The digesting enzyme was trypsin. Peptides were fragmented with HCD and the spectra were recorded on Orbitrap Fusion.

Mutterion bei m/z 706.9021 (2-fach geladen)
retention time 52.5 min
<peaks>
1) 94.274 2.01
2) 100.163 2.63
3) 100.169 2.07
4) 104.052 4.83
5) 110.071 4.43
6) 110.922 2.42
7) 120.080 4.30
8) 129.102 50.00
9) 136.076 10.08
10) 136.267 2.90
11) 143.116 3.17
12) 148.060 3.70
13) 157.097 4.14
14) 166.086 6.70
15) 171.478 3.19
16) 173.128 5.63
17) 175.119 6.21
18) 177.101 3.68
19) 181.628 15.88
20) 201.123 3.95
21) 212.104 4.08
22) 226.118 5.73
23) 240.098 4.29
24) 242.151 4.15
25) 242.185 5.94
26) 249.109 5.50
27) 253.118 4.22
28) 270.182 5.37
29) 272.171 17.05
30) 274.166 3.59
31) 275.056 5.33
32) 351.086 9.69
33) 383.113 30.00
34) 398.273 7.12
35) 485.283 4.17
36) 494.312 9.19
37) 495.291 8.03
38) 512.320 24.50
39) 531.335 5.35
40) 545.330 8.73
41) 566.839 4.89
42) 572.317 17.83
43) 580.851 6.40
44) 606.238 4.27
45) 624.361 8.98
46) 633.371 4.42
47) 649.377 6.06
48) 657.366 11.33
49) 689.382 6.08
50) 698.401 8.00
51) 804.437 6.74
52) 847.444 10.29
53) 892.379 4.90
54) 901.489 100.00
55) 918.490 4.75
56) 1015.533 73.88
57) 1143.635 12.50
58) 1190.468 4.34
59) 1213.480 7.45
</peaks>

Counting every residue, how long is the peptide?
Residues: 13.

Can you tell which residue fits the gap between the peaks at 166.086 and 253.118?
Here the gap is 87.032, a match for serine (S) with its residue mass of 87.032.

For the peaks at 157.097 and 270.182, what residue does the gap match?
Gap: 113.085 | Match: leucine or isoleucine (L/I) | Residue mass: 113.084

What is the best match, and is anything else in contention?
1. VGLKNPNRPIASF: 99%

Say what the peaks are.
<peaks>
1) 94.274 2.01 ?
2) 100.163 2.63 ?
3) 100.169 2.07 ?
4) 104.052 4.83 ?
5) 110.071 4.43 ?
6) 110.922 2.42 ?
7) 120.080 4.30 F immonium
8) 129.102 50.00 a2
9) 136.076 10.08 ?
10) 136.267 2.90 ?
11) 143.116 3.17 ?
12) 148.060 3.70 ?
13) 157.097 4.14 b2
14) 166.086 6.70 y1
15) 171.478 3.19 ?
16) 173.128 5.63 ?
17) 175.119 6.21 ?
18) 177.101 3.68 ?
19) 181.628 15.88 ?
20) 201.123 3.95 ?
21) 212.104 4.08 int. NP
22) 226.118 5.73 ?
23) 240.098 4.29 ?
24) 242.151 4.15 ?
25) 242.185 5.94 a3
26) 249.109 5.50 ?
27) 253.118 4.22 y2
28) 270.182 5.37 b3
29) 272.171 17.05 ?
30) 274.166 3.59 ?
31) 275.056 5.33 ?
32) 351.086 9.69 ?
33) 383.113 30.00 ?
34) 398.273 7.12 b4
35) 485.283 4.17 ?
36) 494.312 9.19 b5-H2O
37) 495.291 8.03 b5-NH3
38) 512.320 24.50 b5
39) 531.335 5.35 ?
40) 545.330 8.73 b10^2
41) 566.839 4.89 ?
42) 572.317 17.83 y10^2
43) 580.851 6.40 b11^2
44) 606.238 4.27 ?
45) 624.361 8.98 b12^2
46) 633.371 4.42 ?
47) 649.377 6.06 int. PNRPIA
48) 657.366 11.33 y12^2
49) 689.382 6.08 ?
50) 698.401 8.00 ?
51) 804.437 6.74 y7
52) 847.444 10.29 ?
53) 892.379 4.90 ?
54) 901.489 100.00 y8
55) 918.490 4.75 ?
56) 1015.533 73.88 y9
57) 1143.635 12.50 y10
58) 1190.468 4.34 ?
59) 1213.480 7.45 ?
</peaks>

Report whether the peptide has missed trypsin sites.
The count is 1, after K4.